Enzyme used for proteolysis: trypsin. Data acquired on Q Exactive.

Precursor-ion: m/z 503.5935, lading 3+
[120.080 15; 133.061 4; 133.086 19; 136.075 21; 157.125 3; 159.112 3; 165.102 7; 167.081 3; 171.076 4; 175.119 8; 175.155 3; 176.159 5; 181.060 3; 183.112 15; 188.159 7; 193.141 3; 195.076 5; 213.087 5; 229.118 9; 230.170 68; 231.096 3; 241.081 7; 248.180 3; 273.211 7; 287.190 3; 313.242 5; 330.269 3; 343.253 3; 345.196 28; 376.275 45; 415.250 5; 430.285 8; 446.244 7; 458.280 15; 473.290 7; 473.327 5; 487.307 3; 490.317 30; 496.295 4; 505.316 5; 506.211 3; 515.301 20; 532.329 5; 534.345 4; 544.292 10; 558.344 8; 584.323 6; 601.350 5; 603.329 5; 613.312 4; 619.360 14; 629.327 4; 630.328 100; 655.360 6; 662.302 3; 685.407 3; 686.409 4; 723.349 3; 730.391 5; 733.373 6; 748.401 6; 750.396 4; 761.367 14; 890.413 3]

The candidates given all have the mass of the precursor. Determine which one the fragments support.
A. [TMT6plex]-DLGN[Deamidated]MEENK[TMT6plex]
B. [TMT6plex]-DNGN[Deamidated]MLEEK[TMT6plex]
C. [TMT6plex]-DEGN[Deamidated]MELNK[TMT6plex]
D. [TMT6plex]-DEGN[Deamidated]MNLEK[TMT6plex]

A
b and y ions matched in the spectrum: 10 for A, 3 for B, 3 for C and 3 for D.

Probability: 99%
Peak annotations: 230.17 whole tag, 345.20 b1, 376.28 y1, 430.29 a2, 458.28 b2, 473.29 y2-NH3, 487.31 a3, 490.32 y2, 515.30 b3, 601.35 y3-H2O, 619.36 y3, 630.33 b4, 730.39 y4-H2O, 733.37 a5, 748.40 y4, 761.37 b5, 890.41 b6